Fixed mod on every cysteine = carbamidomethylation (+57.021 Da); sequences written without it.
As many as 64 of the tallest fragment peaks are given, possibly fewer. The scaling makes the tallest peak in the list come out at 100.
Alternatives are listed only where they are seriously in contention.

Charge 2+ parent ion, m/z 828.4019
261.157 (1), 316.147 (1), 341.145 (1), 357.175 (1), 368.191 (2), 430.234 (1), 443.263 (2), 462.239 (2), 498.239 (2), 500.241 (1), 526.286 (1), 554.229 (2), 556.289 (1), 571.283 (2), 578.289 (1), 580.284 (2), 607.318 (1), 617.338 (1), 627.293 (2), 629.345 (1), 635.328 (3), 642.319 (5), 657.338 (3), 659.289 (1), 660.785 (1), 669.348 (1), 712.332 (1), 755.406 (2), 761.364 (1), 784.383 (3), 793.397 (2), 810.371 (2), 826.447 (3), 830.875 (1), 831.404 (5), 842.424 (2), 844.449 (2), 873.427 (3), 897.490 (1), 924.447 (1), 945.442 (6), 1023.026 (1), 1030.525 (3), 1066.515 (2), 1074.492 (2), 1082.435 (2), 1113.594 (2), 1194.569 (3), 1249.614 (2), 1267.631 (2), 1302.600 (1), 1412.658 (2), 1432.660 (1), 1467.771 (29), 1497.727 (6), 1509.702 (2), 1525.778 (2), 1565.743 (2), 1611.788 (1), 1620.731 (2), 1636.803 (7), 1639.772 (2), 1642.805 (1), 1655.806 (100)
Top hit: ASGYFTRPWQWEK
Assignment confidence: 0.90
Calculated monoisotopic mass: 1654.7892 Da; Share of listed intensity explained: 48%; Cleavages seen: 5 of 12; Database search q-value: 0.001; Protein: Serine hydrolase RBBP9 (RBBP9, O75884); Residues: 110-122; Organism: Homo sapiens; Order not fixed by the main ion series: A1-S2, G3-R7, P8-W9, W11-E12
Assigned peaks:
  462.239 y3
  712.332 y10-NH3²⁺
  784.383 y12-NH3²⁺
  873.427 y6
  1066.515 b9
  1194.569 b10
  1497.727 y11
  1509.702 b12
  1655.806 precursor

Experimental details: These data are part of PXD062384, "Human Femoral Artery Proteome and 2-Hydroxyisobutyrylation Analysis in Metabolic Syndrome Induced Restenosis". Species: Homo sapiens. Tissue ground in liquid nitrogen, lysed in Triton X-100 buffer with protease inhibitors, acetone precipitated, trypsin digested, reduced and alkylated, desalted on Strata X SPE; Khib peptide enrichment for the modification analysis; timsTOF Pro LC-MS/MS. The proteins were cleaved with trypsin. MS/MS acquired on timsTOF Pro. Note that fragments of known charge are reported as if singly charged.